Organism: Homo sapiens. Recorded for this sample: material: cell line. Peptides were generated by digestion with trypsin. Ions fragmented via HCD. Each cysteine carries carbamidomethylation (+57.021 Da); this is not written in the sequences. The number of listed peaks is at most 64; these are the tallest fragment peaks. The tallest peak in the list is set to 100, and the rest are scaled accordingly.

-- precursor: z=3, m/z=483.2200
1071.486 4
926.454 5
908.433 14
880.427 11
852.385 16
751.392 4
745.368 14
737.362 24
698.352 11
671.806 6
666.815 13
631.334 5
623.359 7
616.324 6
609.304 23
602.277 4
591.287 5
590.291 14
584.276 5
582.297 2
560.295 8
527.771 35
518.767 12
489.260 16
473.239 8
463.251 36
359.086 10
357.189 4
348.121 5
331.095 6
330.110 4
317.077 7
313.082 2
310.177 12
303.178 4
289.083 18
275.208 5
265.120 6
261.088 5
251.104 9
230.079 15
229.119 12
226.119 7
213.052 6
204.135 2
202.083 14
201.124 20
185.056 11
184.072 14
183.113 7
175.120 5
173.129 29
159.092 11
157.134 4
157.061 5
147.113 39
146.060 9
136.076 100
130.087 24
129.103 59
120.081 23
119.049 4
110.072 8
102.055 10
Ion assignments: {"immonium E": 102.055, "y1-H2O+": 129.103, "y1-NH3+": 130.087, "immonium Y": 136.076, "y1+": 147.113, "b2-H2O+": 213.052, "y2+": 310.177, "EAR internal": 357.189, "y7++": 463.251, "y3+": 473.239, "y8-H2O++": 518.767, "y8++": 527.771, "y4-NH3+": 584.276, "y9++": 609.304, "y10++": 666.815, "y5+": 698.352}
Top hit: N[+0.9840]DYEARPQYYK (confidence 60%); NDYEARPQYYK at M+1 (confidence 40%)
Either deamidation, or the instrument picked a heavier isotope.
Organism: Homo sapiens | Neutral mass: 1446.638 Da